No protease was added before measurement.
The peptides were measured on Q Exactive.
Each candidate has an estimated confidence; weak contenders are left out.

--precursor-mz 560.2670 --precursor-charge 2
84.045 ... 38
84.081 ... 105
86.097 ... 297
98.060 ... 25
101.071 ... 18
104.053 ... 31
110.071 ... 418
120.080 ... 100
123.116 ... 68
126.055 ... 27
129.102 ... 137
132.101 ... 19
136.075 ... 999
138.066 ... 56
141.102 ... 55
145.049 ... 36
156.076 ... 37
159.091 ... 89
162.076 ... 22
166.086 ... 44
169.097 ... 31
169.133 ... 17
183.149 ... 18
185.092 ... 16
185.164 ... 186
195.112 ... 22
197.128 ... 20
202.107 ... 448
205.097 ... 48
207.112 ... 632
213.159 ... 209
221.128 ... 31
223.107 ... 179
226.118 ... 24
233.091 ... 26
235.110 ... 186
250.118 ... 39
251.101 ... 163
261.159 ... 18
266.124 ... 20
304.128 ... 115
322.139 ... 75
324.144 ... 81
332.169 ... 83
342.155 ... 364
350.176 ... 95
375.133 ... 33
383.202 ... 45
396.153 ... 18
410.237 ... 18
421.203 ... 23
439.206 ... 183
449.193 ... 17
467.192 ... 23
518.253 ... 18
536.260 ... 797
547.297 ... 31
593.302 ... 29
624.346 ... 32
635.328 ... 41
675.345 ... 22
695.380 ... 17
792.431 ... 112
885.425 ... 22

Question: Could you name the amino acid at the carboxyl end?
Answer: W, tryptophan.

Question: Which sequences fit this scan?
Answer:
  AYSYVPPHW 0.99

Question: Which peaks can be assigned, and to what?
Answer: 110.071 imm. H, 136.075 imm. Y, 159.091 imm. W, 169.133 int(VP-CO), 195.112 int(PP), 197.128 int(VP), 205.097 y_1+, 207.112 a_2+, 223.107 int(YS-CO), 233.091 int(YS-H2O), 235.110 b_2+, 251.101 int(YS), 304.128 b_3-H2O+, 322.139 b_3+, 324.144 y_2-H2O+, 332.169 int(PPH), 342.155 y_2+, 439.206 y_3+, 467.192 b_4-H2O+, 518.253 y_4-H2O+, 536.260 y_4+, 635.328 y_5+, 885.425 y_7+

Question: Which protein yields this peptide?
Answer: Protein FAM168A (FAM168A, Q92567), residues 236 to 244.

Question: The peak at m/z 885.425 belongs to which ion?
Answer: The ion observed at m/z 885.425 is y_7+. It represents the last 7 residues (SYVPPHW), charge 1+.

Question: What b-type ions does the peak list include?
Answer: b2 and b3.